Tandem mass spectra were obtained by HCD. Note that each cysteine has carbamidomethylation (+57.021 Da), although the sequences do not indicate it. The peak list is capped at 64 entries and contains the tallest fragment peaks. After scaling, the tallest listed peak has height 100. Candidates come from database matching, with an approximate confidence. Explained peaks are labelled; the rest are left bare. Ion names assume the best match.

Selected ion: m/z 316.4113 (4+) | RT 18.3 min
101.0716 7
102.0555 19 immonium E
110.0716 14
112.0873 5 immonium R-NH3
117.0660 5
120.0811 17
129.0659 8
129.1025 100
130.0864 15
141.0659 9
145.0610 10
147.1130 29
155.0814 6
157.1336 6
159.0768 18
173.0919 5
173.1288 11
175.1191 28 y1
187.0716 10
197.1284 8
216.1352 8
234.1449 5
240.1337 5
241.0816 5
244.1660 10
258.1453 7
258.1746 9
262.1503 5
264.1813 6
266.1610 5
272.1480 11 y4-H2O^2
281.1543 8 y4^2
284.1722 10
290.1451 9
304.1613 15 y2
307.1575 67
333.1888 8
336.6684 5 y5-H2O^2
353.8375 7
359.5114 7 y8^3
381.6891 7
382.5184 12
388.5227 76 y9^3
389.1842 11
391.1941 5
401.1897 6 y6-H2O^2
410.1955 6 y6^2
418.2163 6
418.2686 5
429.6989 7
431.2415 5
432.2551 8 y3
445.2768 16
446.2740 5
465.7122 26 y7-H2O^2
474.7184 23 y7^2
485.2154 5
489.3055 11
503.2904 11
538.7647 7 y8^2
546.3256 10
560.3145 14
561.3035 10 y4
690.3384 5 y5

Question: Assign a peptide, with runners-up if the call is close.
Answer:
- VSKEEEEKER (confident)

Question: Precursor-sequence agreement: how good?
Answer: The theoretical m/z is 316.4110, which gives an error of +0.9 ppm.

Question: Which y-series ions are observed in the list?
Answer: y1, y2, y3, y4, y5, y6, y7, y8 and y9.

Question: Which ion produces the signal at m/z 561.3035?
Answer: At m/z 561.3035: y4, corresponding to the last 4 residues (EKER), charge 1+.